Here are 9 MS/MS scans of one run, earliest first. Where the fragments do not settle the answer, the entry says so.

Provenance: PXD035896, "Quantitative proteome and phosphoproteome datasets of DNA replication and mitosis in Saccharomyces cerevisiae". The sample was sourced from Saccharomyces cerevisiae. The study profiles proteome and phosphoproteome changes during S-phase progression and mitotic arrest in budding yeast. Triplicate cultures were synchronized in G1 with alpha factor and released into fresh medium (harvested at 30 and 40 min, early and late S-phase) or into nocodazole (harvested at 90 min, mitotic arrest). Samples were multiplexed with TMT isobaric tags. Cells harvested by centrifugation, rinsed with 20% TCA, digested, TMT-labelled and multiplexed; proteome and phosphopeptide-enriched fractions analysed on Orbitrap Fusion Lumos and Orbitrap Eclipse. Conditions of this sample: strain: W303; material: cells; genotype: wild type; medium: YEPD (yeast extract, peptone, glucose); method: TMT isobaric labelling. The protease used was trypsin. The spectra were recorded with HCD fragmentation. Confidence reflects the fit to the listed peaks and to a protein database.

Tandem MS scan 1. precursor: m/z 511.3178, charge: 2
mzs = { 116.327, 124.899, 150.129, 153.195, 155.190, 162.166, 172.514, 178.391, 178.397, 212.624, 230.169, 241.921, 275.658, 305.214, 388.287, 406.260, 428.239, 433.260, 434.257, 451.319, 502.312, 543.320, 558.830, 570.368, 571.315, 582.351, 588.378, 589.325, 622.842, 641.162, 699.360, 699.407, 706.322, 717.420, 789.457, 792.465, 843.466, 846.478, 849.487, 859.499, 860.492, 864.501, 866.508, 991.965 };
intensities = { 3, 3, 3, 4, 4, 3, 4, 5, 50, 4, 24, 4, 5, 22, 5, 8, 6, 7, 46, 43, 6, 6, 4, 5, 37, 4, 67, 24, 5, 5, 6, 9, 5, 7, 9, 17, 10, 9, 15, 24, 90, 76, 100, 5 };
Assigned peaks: none
Peptide call: unknown

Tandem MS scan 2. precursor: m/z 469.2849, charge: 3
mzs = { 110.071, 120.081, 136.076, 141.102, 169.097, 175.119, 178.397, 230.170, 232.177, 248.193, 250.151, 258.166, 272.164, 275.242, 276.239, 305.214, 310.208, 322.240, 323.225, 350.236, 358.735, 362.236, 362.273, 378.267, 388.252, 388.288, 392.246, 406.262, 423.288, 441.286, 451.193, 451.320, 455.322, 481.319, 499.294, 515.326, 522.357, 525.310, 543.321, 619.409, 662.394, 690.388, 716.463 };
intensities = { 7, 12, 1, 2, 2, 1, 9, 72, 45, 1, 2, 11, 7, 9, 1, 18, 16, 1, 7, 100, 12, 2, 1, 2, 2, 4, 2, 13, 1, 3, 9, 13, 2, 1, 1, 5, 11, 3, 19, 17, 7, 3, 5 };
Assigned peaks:
m/z 451.320: y1 +K(tmtpro)
m/z 522.357: y2 +A
m/z 619.409: y3 +P
m/z 310.208: y3²⁺
m/z 716.463: y4 +P
m/z 358.735: y4²⁺
m/z 406.262: b1 +(tmtpro)-T
m/z 543.321: b2 +H
m/z 272.164: b2²⁺
m/z 690.388: b3 +F
m/z 525.310: b2-H2O
m/z 378.267: a1
m/z 515.326: a2
m/z 662.394: a3
m/z 110.071: H immonium
m/z 120.081: F immonium
m/z 305.214: cleaved tag
Peptide call: (tmtpro)-THFPPAK(tmtpro)
Estimated confidence: fairly confident, 95%
Formula: C54[13C]14H106N12[15N]4O15
Error: -3.3 ppm
Cleavages seen: 6 of 6
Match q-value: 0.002

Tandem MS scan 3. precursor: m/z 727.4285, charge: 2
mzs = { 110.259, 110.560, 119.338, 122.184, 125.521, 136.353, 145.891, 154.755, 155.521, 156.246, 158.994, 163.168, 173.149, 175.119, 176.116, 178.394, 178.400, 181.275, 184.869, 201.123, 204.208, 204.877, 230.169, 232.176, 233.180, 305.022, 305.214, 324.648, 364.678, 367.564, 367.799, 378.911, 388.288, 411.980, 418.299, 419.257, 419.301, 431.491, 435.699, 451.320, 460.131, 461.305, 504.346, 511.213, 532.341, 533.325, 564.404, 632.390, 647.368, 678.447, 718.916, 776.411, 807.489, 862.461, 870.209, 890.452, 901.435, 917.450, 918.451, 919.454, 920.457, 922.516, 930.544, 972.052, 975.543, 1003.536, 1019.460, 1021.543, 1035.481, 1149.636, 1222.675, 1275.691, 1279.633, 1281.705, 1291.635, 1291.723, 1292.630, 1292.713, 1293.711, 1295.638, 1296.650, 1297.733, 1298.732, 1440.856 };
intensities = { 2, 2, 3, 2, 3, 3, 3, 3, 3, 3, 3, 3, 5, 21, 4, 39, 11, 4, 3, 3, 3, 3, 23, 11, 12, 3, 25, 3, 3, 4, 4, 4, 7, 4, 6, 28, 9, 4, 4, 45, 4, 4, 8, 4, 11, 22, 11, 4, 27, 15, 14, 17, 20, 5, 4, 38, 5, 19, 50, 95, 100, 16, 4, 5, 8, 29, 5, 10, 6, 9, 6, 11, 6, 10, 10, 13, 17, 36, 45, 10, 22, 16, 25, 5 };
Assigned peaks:
m/z 451.320: y1 +K(tmtpro)
m/z 564.404: y2 +I
m/z 678.447: y3 +N
m/z 807.489: y4 +E
m/z 922.516: y5 +D
m/z 419.257: b1 +(tmtpro)-N
m/z 532.341: b2 +I
m/z 647.368: b3 +D
m/z 776.411: b4 +E
m/z 890.452: b5 +N
m/z 1003.536: b6 +I
m/z 504.346: a2
m/z 862.461: a5
m/z 975.543: a6
m/z 718.916: precursor-NH3²⁺
m/z 305.214: cleaved tag
Peptide call: (tmtpro)-NIDENIK(tmtpro)
Estimated confidence: fairly confident, 85%
Formula: C51[13C]14H110N12[15N]4O20
Error: -0.6 ppm
Cleavages seen: 6 of 6
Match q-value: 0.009

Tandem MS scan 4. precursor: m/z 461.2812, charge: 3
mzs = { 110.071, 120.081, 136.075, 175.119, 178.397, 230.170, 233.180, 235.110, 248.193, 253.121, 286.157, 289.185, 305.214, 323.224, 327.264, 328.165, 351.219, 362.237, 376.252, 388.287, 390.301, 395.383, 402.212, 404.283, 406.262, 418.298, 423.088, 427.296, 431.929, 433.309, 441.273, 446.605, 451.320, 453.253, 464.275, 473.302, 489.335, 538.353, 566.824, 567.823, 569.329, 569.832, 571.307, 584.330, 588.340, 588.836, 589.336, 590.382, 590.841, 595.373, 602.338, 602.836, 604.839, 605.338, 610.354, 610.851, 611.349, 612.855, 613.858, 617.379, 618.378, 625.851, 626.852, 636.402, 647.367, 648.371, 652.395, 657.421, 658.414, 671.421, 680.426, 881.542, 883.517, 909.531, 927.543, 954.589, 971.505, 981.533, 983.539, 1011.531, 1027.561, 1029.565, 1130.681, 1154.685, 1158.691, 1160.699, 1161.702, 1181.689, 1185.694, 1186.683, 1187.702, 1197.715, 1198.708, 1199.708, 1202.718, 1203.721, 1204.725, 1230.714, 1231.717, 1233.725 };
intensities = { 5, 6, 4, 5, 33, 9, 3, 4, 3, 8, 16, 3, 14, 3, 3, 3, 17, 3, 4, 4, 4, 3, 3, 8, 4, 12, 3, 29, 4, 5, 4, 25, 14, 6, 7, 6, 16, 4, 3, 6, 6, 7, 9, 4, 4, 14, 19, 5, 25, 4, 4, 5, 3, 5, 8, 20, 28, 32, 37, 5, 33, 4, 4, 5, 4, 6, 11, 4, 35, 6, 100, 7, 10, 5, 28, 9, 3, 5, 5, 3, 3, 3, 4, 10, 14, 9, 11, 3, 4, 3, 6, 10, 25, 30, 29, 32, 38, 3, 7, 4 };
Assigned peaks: none
Peptide call: no confident match

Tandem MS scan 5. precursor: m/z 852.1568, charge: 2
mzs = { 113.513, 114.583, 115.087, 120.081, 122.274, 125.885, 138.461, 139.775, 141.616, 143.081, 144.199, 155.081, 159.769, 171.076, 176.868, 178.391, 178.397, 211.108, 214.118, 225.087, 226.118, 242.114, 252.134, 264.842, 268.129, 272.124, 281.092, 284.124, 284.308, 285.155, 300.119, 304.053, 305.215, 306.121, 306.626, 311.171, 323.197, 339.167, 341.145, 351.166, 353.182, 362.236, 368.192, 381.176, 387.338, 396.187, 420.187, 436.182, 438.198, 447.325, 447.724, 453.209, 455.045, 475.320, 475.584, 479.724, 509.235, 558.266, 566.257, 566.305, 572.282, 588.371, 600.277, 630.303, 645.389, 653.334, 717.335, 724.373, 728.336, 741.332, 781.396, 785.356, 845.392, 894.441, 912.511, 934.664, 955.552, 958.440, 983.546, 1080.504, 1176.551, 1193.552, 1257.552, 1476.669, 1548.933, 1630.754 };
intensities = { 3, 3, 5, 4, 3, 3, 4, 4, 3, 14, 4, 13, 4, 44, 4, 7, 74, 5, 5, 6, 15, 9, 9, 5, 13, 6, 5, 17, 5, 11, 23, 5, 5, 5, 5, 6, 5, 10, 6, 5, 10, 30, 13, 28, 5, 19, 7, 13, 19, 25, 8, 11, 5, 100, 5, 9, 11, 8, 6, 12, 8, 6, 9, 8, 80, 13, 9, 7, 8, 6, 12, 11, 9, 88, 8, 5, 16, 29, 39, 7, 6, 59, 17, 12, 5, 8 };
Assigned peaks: none
Peptide call: not identified

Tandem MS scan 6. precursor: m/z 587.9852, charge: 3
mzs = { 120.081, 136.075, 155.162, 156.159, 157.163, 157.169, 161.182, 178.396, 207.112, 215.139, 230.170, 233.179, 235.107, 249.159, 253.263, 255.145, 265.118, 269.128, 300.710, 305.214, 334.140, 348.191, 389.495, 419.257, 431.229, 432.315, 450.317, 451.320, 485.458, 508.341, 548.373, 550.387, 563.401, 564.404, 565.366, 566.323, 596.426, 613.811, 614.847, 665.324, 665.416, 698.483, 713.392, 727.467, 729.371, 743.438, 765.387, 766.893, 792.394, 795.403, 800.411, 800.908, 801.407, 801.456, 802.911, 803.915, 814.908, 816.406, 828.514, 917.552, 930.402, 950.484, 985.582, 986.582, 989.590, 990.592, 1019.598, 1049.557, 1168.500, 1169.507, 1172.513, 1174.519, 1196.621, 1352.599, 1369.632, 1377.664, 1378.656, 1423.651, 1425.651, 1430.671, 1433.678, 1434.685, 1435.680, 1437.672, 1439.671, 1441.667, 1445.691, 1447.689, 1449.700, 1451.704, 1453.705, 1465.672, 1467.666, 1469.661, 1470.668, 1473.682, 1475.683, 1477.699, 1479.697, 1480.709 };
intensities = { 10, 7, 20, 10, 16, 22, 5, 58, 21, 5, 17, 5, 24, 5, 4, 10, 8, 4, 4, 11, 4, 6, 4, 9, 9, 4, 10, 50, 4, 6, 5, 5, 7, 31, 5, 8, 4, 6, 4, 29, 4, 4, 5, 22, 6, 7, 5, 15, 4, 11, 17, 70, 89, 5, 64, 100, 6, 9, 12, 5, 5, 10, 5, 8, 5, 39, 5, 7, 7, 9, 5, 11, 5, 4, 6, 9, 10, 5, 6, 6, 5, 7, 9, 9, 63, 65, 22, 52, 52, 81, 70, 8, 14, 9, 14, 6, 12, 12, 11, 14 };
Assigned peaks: none
Peptide call: unassigned

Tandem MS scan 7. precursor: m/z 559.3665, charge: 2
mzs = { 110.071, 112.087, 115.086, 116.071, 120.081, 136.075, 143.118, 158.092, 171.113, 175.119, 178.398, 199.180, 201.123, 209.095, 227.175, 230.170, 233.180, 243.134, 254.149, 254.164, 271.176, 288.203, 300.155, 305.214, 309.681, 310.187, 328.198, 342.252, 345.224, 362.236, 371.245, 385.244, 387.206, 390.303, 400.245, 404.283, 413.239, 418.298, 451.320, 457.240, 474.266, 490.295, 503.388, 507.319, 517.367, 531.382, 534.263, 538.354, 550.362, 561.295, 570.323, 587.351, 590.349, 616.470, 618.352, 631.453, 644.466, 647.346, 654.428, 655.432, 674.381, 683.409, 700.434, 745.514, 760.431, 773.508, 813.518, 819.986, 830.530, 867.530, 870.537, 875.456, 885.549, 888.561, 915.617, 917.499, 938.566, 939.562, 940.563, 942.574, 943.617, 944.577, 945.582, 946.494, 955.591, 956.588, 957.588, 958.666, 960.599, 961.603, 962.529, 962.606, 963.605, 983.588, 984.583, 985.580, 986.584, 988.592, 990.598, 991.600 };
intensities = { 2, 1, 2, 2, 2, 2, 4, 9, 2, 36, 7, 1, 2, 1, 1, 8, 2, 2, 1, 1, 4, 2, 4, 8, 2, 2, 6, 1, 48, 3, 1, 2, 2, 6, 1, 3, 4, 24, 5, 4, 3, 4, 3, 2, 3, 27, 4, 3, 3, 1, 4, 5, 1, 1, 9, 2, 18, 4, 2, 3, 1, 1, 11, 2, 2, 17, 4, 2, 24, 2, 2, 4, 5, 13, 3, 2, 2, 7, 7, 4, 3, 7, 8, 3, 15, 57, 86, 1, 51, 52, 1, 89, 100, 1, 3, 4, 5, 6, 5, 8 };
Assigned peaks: none
Peptide call: none found

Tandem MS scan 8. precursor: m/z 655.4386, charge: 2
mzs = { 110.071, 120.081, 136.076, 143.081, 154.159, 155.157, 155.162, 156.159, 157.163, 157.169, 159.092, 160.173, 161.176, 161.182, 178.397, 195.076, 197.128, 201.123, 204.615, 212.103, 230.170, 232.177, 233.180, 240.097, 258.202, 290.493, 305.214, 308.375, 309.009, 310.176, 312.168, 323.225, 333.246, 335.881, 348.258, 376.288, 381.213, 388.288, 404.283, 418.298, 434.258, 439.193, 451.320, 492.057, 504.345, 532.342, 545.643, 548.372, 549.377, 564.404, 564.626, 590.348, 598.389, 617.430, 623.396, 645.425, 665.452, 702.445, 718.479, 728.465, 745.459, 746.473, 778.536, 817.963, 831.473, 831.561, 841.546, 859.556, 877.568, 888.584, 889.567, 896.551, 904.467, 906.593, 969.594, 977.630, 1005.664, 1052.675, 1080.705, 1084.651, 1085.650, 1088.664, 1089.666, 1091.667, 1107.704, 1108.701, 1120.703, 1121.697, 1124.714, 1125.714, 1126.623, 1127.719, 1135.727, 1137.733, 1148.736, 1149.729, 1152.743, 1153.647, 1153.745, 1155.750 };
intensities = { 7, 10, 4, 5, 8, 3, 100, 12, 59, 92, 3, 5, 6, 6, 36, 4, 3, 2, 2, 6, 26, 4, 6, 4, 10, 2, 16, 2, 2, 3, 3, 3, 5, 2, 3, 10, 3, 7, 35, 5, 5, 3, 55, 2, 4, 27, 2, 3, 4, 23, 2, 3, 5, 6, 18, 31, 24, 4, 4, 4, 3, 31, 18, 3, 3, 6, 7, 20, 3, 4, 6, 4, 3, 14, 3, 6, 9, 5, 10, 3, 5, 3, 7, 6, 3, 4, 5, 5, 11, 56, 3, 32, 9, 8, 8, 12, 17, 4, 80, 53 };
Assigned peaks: none
Peptide call: not identified

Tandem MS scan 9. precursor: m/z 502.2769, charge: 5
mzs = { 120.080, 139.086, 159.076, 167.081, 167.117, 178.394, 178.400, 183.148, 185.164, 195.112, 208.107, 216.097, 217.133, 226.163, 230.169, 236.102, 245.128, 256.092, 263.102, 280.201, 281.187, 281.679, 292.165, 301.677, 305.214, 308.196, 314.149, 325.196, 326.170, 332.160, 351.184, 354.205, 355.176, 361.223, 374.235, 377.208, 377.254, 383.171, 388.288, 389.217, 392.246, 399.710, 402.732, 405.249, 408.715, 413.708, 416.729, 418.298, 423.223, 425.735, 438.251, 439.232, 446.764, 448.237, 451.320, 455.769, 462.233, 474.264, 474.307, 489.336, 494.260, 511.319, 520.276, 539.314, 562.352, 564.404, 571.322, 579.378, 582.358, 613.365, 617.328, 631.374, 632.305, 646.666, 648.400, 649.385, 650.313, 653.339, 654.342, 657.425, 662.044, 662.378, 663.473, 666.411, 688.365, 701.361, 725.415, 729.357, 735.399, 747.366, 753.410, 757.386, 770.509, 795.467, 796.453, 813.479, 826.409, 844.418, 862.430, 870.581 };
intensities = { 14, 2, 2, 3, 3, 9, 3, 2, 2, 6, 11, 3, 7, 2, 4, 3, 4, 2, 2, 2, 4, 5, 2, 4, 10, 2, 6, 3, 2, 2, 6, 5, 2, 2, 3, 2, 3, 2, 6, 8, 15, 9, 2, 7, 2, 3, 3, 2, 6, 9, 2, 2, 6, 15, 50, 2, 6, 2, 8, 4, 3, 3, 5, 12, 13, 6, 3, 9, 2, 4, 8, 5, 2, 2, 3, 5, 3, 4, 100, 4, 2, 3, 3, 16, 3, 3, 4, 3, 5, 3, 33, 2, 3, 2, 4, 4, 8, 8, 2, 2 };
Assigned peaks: none
Peptide call: none found